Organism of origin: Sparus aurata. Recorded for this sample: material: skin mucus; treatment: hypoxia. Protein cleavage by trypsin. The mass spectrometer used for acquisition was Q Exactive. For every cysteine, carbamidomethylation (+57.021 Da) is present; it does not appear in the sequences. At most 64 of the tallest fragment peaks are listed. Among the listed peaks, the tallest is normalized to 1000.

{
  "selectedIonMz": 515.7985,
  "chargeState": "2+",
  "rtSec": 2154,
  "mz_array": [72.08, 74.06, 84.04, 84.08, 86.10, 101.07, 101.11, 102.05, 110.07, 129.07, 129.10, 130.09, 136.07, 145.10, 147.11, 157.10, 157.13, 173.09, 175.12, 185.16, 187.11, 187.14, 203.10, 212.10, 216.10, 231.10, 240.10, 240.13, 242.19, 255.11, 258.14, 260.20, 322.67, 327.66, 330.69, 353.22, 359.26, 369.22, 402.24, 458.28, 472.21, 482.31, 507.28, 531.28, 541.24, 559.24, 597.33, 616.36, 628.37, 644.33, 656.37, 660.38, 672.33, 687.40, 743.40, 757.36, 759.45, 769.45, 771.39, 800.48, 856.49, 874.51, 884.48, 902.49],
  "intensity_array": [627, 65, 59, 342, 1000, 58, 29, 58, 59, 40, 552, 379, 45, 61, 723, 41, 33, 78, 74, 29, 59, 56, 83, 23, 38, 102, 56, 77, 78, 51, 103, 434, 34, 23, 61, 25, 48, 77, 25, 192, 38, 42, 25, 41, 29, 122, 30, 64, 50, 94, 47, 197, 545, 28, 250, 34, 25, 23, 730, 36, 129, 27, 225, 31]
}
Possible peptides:
  DRAESLVLK (prob. 0.99)
Modified residues: none; Formula: C44H79N13O15; Calculated monoisotopic mass: 1029.5819 Da; Precursor error: +0.6 ppm; Share of listed intensity explained: 77%; Backbone bonds with an ion: 7 of 8; Protein's organism: Sparus aurata; Precursor neutral mass: 1029.582 Da; Order taken from the database: A3-E4
Fragment assignments:
86.10: immonium L/I
771.39: b7
147.11: y1
72.08: immonium V
129.10: y1-H2O
672.33: b6
260.20: y2
130.09: y1-NH3
84.08: immonium K-NH3
743.40: a7
884.48: b8
458.28: y8^2
856.49: a8
559.24: b5
644.33: a6
242.19: y2-H2O
84.04: immonium E-H2O
102.05: immonium E
255.11: b2-NH3
359.26: y3
472.21: b4
101.11: immonium K
541.24: b5-H2O
759.45: y7
507.28: precursor-NH3^2
327.66: b6-H2O^2